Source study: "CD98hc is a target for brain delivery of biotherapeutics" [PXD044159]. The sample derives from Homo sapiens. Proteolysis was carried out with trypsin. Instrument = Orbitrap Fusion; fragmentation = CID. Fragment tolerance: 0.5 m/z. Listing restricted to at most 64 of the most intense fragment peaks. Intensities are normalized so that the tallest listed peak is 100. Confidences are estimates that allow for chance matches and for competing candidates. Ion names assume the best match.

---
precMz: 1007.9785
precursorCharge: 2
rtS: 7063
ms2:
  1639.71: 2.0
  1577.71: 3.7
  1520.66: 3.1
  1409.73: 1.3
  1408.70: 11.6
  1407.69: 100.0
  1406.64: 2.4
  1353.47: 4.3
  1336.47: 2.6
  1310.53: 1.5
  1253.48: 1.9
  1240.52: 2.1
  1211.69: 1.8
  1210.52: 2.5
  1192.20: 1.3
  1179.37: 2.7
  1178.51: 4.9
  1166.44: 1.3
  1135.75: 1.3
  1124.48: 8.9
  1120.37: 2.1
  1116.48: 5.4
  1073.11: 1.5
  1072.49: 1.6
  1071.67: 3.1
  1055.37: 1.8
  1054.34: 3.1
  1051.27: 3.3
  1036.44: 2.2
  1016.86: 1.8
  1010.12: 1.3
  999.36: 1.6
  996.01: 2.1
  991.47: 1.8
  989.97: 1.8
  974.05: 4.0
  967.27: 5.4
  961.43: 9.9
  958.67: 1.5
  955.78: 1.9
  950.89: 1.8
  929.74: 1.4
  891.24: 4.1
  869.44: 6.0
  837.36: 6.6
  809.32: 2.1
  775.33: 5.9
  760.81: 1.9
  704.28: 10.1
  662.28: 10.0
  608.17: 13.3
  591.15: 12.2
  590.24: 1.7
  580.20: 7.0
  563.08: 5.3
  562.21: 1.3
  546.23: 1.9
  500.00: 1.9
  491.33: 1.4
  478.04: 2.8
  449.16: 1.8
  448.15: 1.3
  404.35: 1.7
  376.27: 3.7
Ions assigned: y1+ at 376.27, y4+ at 662.28, y5+ at 775.33, y6+ at 961.43, y7+ at 1124.48, y10+ at 1407.69, y10++ at 704.28, y11+ at 1520.66, y12+ at 1577.71, y13++ at 869.44, b5+ at 608.17, b8+ at 891.24, b9+ at 1054.34, b10+ at 1240.52, b11+ at 1353.47, b14+ at 1639.71, b4-NH3+ at 478.04, b5-NH3+ at 591.15, b9-H2O+ at 1036.44, b11-NH3+ at 1336.47, a5+ at 580.20, b9+ isotope at 1055.37, y10+ isotope at 1408.70
Best candidate: NYC[+57.0215]GLPGEYWLGNDK[+229.1629] (99%)
Mods: carbamidomethylation on C3 and a TMT 6/10/11-plex tag on K15; Theoretical neutral mass: 2013.9458 Da; Precursor error: -1.6 ppm; Share of listed intensity explained: 71%; Backbone bonds with an ion: 9 of 14; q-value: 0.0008; Protein: Fibrinogen beta chain (FGB, P02675); Location: 314-328; Species: Homo sapiens; Observed mass: 2013.942 Da